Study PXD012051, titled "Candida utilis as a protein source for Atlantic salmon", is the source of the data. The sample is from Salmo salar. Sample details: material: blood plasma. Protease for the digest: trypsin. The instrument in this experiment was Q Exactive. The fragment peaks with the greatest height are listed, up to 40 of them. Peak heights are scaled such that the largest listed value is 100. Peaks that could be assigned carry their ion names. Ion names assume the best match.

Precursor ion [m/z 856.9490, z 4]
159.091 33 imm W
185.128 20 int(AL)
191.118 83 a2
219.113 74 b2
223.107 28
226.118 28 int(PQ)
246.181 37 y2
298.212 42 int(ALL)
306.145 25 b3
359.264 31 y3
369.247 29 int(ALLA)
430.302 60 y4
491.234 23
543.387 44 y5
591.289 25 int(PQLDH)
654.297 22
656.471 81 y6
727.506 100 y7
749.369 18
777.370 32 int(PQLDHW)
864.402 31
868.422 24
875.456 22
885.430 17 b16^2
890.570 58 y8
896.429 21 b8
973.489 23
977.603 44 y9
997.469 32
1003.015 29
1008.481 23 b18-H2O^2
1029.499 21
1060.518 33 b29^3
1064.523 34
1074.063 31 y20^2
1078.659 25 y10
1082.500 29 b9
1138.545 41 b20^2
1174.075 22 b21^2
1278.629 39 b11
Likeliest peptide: FASPQLDHWPVPAGHQ(+0.98)YTLEATSYALLALVK
ID confidence: 0.75
Other possibilities: FASPQLDHWPVPAGHQYTLEATSYALLALVK picked at isotope +1 (0.15)
The extra dalton could be deamidation or an isotope peak.
Protein match: Complement C3 (LOC106605128, A0ABM3ETF7)
Protein positions: 1211-1241
Species: Salmo salar